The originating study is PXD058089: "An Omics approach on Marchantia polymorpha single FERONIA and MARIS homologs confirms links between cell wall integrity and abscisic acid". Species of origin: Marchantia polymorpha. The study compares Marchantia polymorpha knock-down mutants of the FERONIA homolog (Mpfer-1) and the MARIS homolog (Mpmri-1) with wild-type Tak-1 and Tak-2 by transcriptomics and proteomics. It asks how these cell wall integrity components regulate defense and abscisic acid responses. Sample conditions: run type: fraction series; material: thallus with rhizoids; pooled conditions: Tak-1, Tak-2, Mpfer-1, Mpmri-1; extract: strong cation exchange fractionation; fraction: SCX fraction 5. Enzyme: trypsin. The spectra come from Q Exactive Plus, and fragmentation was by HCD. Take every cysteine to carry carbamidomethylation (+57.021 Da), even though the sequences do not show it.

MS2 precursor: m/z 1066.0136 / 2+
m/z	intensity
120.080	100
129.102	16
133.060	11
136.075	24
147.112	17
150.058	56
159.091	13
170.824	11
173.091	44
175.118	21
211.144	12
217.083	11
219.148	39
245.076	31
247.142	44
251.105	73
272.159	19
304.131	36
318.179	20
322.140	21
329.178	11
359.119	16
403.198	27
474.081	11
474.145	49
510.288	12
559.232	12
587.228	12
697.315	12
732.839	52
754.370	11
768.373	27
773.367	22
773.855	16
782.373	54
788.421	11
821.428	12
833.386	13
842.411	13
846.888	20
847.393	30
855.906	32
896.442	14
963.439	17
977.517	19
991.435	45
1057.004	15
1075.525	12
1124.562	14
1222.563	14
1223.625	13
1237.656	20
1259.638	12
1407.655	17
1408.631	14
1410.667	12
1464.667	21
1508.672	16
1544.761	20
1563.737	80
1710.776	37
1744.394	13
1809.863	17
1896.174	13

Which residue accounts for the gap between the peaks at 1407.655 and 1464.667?
Here the gap is 57.012, a match for glycine (G) with its residue mass of 57.021.

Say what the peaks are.
ion	m/z
y1	150.06
y2	251.11
y3	322.14
y9	896.44
b2	245.08
b3	359.12
b4	474.15
b5	587.23
b9	991.44
b13	1407.66
b14	1464.67
b14++	732.84
b15	1563.74
b15++	782.37
b16++	855.91
b17	1809.86
y3-H2O	304.13
y4-H2O	403.20
b15-H2O++	773.37
b15-NH3++	773.86
b16-NH3++	847.39
a2	217.08
a5	559.23
p-H2O++	1057.00
int(TA)	173.09
int(PL)	211.14
int(VF-CO)	219.15
int(VF)	247.14
int(VAT)	272.16
int(FVA)	318.18
int(TAGV)	329.18
immonium F	120.08

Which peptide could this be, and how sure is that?
DENDLGPLHPFTAGVFVATM, 0.99